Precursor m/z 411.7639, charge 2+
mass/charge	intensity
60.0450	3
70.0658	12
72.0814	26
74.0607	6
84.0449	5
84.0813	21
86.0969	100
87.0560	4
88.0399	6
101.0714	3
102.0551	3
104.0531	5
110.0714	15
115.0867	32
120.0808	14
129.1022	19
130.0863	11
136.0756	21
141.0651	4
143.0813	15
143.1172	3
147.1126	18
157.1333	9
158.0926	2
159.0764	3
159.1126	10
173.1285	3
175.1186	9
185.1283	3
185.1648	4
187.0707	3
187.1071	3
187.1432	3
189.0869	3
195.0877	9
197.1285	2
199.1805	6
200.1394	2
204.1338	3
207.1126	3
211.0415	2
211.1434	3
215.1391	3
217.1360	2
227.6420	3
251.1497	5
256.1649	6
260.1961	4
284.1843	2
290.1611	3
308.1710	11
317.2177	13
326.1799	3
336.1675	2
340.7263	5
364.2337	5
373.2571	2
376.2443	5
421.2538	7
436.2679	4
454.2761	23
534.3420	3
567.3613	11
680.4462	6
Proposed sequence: AALIHGLK
Estimated probability: 99%
Modified residues: none
Chemical formula: C38H67N11O9
Calculated mass: 821.5123 Da
Error: +1.1 ppm
Explained intensity: 65%
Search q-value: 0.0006
Measured neutral mass: 821.513 Da
Fragment ions: 86.0969 is imm(L/I), 115.0867 is a2, 454.2761 is y4, 84.0813 is imm(K-NH3), 129.1022 is y1-H2O, 147.1126 is y1, 143.0813 is b2, 110.0714 is imm(H), 317.2177 is y3, 130.0863 is y1-NH3, 308.1710 is internal IHG, 567.3613 is y5, 157.1333 is internal AL-CO, 195.0877 is internal HG, 421.2538 is internal LIHG, 680.4462 is y6, 256.1649 is b3, 340.7263 is y6++, 251.1497 is internal IH, 376.2443 is y7++, 364.2337 is internal LIH, 436.2679 is y4-H2O, 260.1961 is y2, 185.1283 is internal AL, 227.6420 is y4++, 284.1843 is y5++

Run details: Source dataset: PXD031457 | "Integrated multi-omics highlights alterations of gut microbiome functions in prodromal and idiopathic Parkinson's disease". Conditions of this sample: organism: human gut metagenome; material: feces. The protease used was trypsin. The instrument used was Q Exactive HF.